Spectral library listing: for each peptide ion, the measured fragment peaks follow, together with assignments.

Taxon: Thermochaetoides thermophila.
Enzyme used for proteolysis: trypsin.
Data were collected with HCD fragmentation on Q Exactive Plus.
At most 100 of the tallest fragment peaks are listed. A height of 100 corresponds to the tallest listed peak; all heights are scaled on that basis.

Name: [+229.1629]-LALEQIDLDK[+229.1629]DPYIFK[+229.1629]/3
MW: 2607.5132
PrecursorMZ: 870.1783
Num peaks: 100
110.071 5
120.081 7 imm F
136.075 4 imm Y
156.122 2
159.091 3
173.149 3
173.461 4
173.470 14
175.118 4
176.159 4
188.159 3
230.169 54 whole tag
248.180 15
261.123 2 int. PY
262.150 3
315.258 11 a1
322.186 2
343.253 22 b1
376.275 24 y1
386.296 2 a2
390.713 3
414.290 17 b2
433.294 2
473.291 10 int. DK[+229.1629]
473.328 4
489.361 2
504.768 6
523.343 21 y2
527.374 12 b3
529.319 2
636.427 10 y3
656.416 14 b4
684.419 2
684.916 25 y7++
701.398 4 int. DLDK[+229.1629]
710.333 3
739.414 2
741.425 3
742.428 8 y8++
763.904 11
784.475 14 b5
798.972 21 y9++
799.477 28 y9++ M+1
807.991 2
808.490 3
816.434 3
836.475 2
848.485 5 b11-NH3++
849.468 3
853.805 4
856.489 11 y10++
856.994 83 b11++
857.495 100 b11++ M+1
861.960 3
862.484 3
864.509 8
865.497 3
895.540 2
896.543 83 y5
913.032 4 y11++
913.530 6 y11++ M+1
969.043 2
973.048 3
977.056 4 y12++
977.557 6 y12++ M+1
987.056 7 b13++
1011.571 6 y6
1012.583 24 b7
1030.094 2
1032.647 2
1041.575 7 y13++
1042.582 8
1044.095 9
1057.572 2
1098.119 4 y14++
1098.620 11
1116.552 4
1117.622 4
1125.663 3 b8
1126.640 4
1133.640 9 y15++
1134.138 18 y15++ M+1
1186.607 3
1190.176 5
1210.702 2
1214.707 2
1217.194 2
1217.689 4
1225.706 7
1226.198 24
1230.636 2
1240.700 17 b9
1299.694 2
1300.698 2
1371.736 3
1441.820 2
1443.816 2
1555.851 3
1558.859 3
1584.833 3
Chance of being right: 0.99

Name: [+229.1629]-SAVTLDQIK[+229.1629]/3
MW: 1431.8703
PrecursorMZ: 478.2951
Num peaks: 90
110.071 6
120.080 3
133.060 6
136.075 6
173.470 3
175.118 1
187.144 5 int. TL-CO
197.128 5 int. TL-H2O
201.123 1 int. VT
214.154 1
215.138 4 int. TL
226.081 2
229.118 5 int. LD
230.170 14 whole tag
244.092 8 int. DQ
248.180 5
250.691 2
252.134 1
285.675 5
294.680 2
300.207 6
312.154 2 int. TLD-H2O
317.201 3 b1
319.688 2
328.220 3
330.165 4 int. TLD
331.253 1
342.216 2
343.253 1
357.177 1 int. LDQ
359.248 2 y1-NH3
360.244 3 a2
365.238 1
375.271 4
376.274 100 y1
386.260 1
388.238 20 b2
415.250 1
415.286 3
433.297 1
459.312 7 a3
464.257 2
473.329 1
475.239 1
486.302 2
487.306 46 b3
488.355 2
489.358 47 y2
504.335 2
505.317 5
510.280 1
520.801 1
528.332 1
528.370 2
544.328 7
544.366 2
560.359 4 a4
569.343 1
570.344 32 b4-H2O
587.351 2
588.354 69 b4
590.407 3
594.333 1
599.405 2 y3-H2O
600.391 20 y3-NH3
604.386 3
607.855 3
617.417 15 y3
644.856 1
673.443 3 a5
683.428 4 b5-H2O
697.407 1
701.439 13 b5
703.498 2
714.432 2 y4-H2O
715.418 4 y4-NH3
718.464 1
725.402 2
732.444 15 y4
741.444 1
770.459 1
800.390 1
801.388 2
815.464 1
816.465 26 b6
833.492 3
845.529 1 y5
916.529 2 a7
926.512 2 b7-H2O
944.524 10 b7
Chance of being right: 0.99

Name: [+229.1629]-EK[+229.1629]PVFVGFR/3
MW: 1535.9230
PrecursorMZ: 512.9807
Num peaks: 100
110.071 3
112.087 3 imm R-NH3
115.086 2
116.070 2
120.080 14 imm F
136.075 6
158.092 7 y1-NH3
173.464 8
173.474 2
175.119 23 y1
176.159 2
177.102 2
188.159 2
190.097 2
197.128 1
205.097 2
230.170 22 whole tag
248.180 8
251.652 3
273.211 3
301.206 5
305.160 4 y2-NH3
331.216 4 a1
344.740 14
358.738 16 b2++
359.212 8 b1
362.181 5 y3-NH3
365.238 3
376.275 8
379.208 2 y3
406.202 2
420.244 1
420.788 1
421.185 3
442.801 9
456.799 14 b4++
461.249 2 y4-NH3
477.328 2
478.276 4 y4
487.306 2
498.974 2
499.270 3
499.311 2
504.307 4
506.977 3 prec-H2O+++
507.312 4 prec-H2O+++ M+1
516.335 8
523.344 2
528.333 2
529.833 2
530.332 30 b5++
532.955 2
534.266 3
539.339 2
542.290 4
544.333 1
559.343 3
562.352 1
565.868 4
579.368 1
579.867 16 b6++
584.379 4
587.312 5
589.865 13 y8++
596.643 4
597.372 1
607.874 3
608.377 31 b7++
625.344 8 y5
634.338 1
654.386 9
663.312 2
667.915 6
672.377 1
673.381 2
678.676 2
681.392 4
681.902 8
689.904 34
690.404 100
704.401 3
705.404 3
707.409 4
716.469 2 b2
724.413 3 y6
725.418 4
796.459 2
821.466 21 y7
867.492 5
868.490 10
902.530 2
1021.594 2
1059.646 1
1150.632 1
1204.660 1
1205.671 2
1220.669 3
1222.675 8
1226.691 3
1228.693 3
Chance of being right: 0.99

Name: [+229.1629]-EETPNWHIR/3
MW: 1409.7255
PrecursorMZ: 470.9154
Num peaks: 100
110.071 44 imm H
112.086 5 imm R-NH3
120.080 23
136.075 7
146.060 17
156.076 5
158.092 6 y1-NH3
159.091 52 imm W
173.462 5
173.471 11
175.118 65 y1
201.065 9
212.102 13 int. PN
213.134 11 y3++
223.154 5 int. HI-CO
226.124 6
230.169 43 whole tag
248.180 63
251.149 7 int. HI
263.191 8
271.176 4 y2-NH3
288.202 34 y2
297.660 10 y4-NH3++
310.138 8
324.145 7 int. WH
331.217 8 a1
359.211 31 b1
365.237 15
376.274 40
384.252 7
384.753 52
387.741 5
403.206 6 y6-NH3++
408.234 9 y3-NH3
411.720 9 y6++
425.260 68 y3
437.779 8
438.783 14
440.268 19
448.281 8
448.753 10
448.783 31
458.280 5
459.235 12
460.260 19 a2
463.306 27
465.239 11 prec-NH3+++
465.574 12 prec-NH3+++ M+1
473.327 5
488.254 82 b2
491.253 19
497.783 11
505.325 32
515.301 7
539.760 7
545.275 15
554.325 6
561.307 22 a3
562.295 8
562.838 25
571.290 19 b3-H2O
576.036 7
582.315 28
586.300 10
589.301 100 b3
591.316 5
591.827 9
594.362 15
595.316 4
598.358 23
602.312 11
603.328 5
610.376 15
611.339 46 y4
618.840 6
619.345 7
620.387 5
621.326 5
625.862 8
627.338 17
627.842 19
628.838 20
629.887 7
643.361 6
669.412 5
703.380 5
708.357 9 y5-NH3
715.336 7
715.406 6
725.382 38 y5
727.402 6
732.368 8
736.351 14
772.404 13 a5
800.398 44 b5
803.410 7
805.412 11 y6-NH3
822.436 24 y6
958.478 5 a6
986.476 6 b6
Chance of being right: 0.99